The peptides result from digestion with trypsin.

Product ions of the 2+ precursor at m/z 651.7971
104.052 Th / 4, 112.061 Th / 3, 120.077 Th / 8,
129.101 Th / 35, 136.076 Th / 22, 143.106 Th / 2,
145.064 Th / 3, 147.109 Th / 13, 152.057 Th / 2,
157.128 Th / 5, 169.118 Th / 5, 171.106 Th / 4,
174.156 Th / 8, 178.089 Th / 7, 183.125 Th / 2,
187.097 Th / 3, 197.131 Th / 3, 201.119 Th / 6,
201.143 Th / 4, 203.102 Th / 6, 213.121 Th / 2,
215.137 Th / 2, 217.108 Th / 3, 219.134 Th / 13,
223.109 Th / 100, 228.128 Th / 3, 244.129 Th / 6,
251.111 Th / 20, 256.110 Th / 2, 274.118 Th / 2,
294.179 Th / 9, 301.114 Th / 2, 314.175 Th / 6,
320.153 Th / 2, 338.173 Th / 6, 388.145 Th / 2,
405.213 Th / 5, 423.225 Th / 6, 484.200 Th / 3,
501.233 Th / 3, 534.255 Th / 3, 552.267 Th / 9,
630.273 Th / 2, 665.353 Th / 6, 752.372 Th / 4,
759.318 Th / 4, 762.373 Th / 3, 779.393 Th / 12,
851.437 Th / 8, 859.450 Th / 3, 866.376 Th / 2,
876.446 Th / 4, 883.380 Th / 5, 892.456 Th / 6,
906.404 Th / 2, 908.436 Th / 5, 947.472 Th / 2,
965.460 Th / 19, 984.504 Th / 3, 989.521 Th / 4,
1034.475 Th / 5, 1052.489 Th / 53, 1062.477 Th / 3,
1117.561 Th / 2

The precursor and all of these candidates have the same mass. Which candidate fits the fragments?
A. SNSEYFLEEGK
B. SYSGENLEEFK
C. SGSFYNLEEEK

Choose B, SYSGENLEEFK. In terms of matched b and y ions, the counts are 0 for A, 8 for B and 0 for C.

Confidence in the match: confident
Ion assignments: 129.101 = y1-H2O | 136.076 = imm Y | 223.109 = a2 | 294.179 = y2 | 301.114 = int(GEN) | 388.145 = int(SGEN) | 405.213 = y3-H2O | 423.225 = y3 | 534.255 = y4-H2O | 552.267 = y4 | 665.353 = y5 | 762.373 = y6-NH3 | 779.393 = y6 | 908.436 = y7 | 965.460 = y8 | 1034.475 = y9-H2O | 1052.489 = y9